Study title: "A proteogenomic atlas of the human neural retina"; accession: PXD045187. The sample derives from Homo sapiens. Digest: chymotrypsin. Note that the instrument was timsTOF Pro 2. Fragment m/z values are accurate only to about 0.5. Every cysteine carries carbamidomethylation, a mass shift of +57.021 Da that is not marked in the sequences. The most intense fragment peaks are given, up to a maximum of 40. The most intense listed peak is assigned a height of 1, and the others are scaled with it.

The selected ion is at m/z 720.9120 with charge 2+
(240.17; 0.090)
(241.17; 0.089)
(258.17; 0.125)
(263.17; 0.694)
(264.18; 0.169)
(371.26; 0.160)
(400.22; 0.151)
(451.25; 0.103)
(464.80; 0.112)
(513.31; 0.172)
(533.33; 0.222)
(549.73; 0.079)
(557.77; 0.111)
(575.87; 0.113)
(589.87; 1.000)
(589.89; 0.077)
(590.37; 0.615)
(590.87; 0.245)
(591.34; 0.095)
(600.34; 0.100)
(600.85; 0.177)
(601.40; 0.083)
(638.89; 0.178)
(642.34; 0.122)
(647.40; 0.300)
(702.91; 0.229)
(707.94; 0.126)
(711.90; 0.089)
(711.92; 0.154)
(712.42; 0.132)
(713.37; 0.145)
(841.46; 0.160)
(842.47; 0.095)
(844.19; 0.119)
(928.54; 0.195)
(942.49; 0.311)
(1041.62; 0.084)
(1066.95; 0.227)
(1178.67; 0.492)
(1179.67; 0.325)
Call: LKEKTKAEIHPF
Conf.: secure
Other contenders: n/a
Chemical formula: C67H109N17O18; Monoisotopic mass: 1439.8136 Da; Error: -2.9 ppm; Intensity explained: 54%; Source protein: Protein MGARP (MGARP, Q8TDB4); Location: 81-92; Organism: Homo sapiens; Termini: one end was not made by the enzyme; Order not shown by the fragments: L1-E3, P11-F12
Assignments:
(240.17; 0.090) [unknown]
(241.17; 0.089) [unknown]
(258.17; 0.125) [unknown]
(263.17; 0.694) [y2]
(264.18; 0.169) [unknown]
(371.26; 0.160) [b3]
(400.22; 0.151) [y3]
(451.25; 0.103) [unknown]
(464.80; 0.112) [b8++]
(513.31; 0.172) [y4]
(533.33; 0.222) [unknown]
(549.73; 0.079) [unknown]
(557.77; 0.111) [unknown]
(575.87; 0.113) [unknown]
(589.87; 1.000) [b10++]
(589.89; 0.077) [unknown]
(590.37; 0.615) [unknown]
(590.87; 0.245) [unknown]
(591.34; 0.095) [unknown]
(600.34; 0.100) [b5]
(600.85; 0.177) [unknown]
(601.40; 0.083) [unknown]
(638.89; 0.178) [unknown]
(642.34; 0.122) [y5]
(647.40; 0.300) [unknown]
(702.91; 0.229) [unknown]
(707.94; 0.126) [unknown]
(711.90; 0.089) [unknown]
(711.92; 0.154) [parent-H2O++]
(712.42; 0.132) [unknown]
(713.37; 0.145) [y6]
(841.46; 0.160) [y7]
(842.47; 0.095) [y7 isotope]
(844.19; 0.119) [unknown]
(928.54; 0.195) [b8]
(942.49; 0.311) [y8]
(1041.62; 0.084) [b9]
(1066.95; 0.227) [unknown]
(1178.67; 0.492) [b10]
(1179.67; 0.325) [b10 isotope]